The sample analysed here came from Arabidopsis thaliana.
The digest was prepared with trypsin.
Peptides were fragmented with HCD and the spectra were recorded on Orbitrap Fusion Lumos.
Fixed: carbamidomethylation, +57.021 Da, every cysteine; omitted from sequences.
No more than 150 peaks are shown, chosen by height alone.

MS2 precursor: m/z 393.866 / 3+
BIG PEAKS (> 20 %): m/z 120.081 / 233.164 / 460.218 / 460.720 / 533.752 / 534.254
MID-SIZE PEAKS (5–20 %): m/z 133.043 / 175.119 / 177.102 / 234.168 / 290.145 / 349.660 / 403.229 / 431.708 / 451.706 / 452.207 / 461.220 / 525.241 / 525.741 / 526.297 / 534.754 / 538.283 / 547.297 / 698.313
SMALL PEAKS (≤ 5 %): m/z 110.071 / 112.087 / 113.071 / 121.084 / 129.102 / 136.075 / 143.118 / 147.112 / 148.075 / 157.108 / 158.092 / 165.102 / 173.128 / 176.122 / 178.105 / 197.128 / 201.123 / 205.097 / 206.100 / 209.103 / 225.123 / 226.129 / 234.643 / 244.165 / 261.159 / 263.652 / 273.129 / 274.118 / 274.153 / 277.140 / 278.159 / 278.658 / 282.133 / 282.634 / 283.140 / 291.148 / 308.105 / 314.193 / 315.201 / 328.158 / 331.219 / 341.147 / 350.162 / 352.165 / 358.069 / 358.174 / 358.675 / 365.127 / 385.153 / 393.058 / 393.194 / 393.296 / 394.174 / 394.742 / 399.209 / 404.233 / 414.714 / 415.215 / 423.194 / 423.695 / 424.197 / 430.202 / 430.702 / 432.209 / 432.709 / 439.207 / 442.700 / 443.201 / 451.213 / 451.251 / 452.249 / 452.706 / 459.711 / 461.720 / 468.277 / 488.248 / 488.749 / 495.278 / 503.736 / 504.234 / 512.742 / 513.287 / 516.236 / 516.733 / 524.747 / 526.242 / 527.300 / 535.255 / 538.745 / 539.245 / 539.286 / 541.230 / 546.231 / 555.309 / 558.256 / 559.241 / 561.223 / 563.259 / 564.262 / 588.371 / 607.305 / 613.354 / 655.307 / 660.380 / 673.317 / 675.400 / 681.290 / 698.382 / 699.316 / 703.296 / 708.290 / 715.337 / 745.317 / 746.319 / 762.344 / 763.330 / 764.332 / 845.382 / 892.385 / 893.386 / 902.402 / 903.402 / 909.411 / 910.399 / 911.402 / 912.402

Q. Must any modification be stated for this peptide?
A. The answer is no.

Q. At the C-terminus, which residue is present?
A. R, arginine.

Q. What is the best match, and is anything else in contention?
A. LFGFCSHRR
Estimated probability: 0.99

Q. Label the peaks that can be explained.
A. H immonium = 110.071; R-NH3 immonium = 112.087; F immonium = 120.081; F immonium iso1 = 121.084; C(cam) immonium = 133.043; y1-H2O = 157.108; y1-NH3 = 158.092; y1 = 175.119; y1 iso1 = 176.122; FG-CO internal = 177.102; FG-CO internal iso1 = 178.105; FG internal = 205.097; FG internal iso1 = 206.100; y3-NH3^2 = 226.129; a2 = 233.164; a2 iso1 = 234.168; y3^2 = 234.643; b2 = 261.159; y4^2 = 278.159; y4^2 iso1 = 278.658; FC internal = 308.105; y2-NH3 = 314.193; y2 = 331.219; y5-NH3^2 = 349.660; y5-NH3^2 iso1 = 350.162; FGF internal = 352.165; y5^2 = 358.174; y5^2 iso1 = 358.675; GFC internal = 365.127; y6-NH3^2 = 423.194; y6-NH3^2 iso1 = 423.695; y6-NH3^2 iso2 = 424.197; y6^2 = 431.708; y6^2 iso1 = 432.209; y6^2 iso2 = 432.709; y7-H2O^2 = 451.213; y3-NH3 = 451.251; y7-NH3^2 = 451.706; y7-NH3^2 iso1 = 452.207; y7-NH3^2 iso2 = 452.706; y7^2 = 460.218; y7^2 iso1 = 460.720; y7^2 iso2 = 461.220; y7^2 iso3 = 461.720; y3 = 468.277; y8-H2O^2 = 524.747; y8-NH3^2 = 525.241; y8-NH3^2 iso1 = 525.741; y8-NH3^2 iso2 = 526.242; y8^2 = 533.752; y8^2 iso1 = 534.254; y8^2 iso2 = 534.754; y8^2 iso3 = 535.255; y4-NH3 = 538.283; y4-NH3 iso1 = 539.286; CSHR internal = 541.230; y4 = 555.309; y5-NH3 = 698.313; y5-NH3 iso1 = 699.316; y5 = 715.337; y6-NH3 = 845.382; y7-NH3 = 902.402; y7-NH3 iso1 = 903.402

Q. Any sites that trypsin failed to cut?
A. Missed cleavage count: 1; located after R8.

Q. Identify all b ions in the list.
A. b2.

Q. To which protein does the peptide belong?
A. Probable leucine-rich repeat receptor-like protein kinase At1g35710 (At1g35710, Q9LP24), residues 915 to 923 (shared; other genes: 8).

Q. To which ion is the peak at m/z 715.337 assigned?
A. The ion y5 gives the peak at m/z 715.337; it corresponds to the last 5 residues (CSHRR), charge 1+.